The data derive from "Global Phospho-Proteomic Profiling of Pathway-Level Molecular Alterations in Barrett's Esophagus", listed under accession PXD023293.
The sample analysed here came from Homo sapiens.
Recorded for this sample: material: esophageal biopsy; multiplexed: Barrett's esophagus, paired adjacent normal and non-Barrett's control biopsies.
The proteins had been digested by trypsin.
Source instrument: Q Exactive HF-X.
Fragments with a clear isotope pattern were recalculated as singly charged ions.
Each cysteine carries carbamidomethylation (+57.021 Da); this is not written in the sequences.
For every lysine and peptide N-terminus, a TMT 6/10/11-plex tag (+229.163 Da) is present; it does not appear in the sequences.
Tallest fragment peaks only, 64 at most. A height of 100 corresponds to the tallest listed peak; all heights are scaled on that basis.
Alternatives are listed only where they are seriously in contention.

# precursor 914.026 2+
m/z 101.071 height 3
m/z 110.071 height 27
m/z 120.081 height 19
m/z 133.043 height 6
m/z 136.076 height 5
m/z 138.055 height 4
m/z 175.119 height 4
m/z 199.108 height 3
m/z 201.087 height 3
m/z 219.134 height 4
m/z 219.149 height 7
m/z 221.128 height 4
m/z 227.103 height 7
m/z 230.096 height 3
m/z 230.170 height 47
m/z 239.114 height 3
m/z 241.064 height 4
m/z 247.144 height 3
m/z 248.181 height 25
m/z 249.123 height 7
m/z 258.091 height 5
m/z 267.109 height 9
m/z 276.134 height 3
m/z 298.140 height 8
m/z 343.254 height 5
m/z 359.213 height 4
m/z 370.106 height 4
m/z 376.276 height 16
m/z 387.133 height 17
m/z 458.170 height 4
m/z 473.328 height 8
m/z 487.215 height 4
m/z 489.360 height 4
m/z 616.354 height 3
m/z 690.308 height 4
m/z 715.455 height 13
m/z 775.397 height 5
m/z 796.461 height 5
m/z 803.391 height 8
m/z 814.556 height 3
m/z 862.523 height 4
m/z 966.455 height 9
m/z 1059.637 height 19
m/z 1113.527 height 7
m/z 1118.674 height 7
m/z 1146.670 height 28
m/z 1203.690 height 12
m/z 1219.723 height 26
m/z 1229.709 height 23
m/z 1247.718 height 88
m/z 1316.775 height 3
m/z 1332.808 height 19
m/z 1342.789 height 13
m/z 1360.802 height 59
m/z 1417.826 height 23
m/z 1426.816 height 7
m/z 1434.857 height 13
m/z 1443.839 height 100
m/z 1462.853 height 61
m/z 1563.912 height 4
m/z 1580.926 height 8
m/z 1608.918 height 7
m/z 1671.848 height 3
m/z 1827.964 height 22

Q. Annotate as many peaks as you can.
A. y2 (219.134), b1 (343.254), b3 (814.556), b5 (1059.637), b6 (1146.670), b7 (1247.718), b8 (1360.802), b10 (1608.918), b7-H2O (1229.709), b8-H2O (1342.789), b9-H2O (1443.839), a6 (1118.674), a7 (1219.723), a8 (1332.808), a10 (1580.926), internal FV-CO (219.149), internal TF-CO (221.128), internal FV (247.144), internal TF (249.123), F immonium (120.081), tag ion (230.170)

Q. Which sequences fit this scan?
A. IKNMNSTLTFVT (prob. 99%)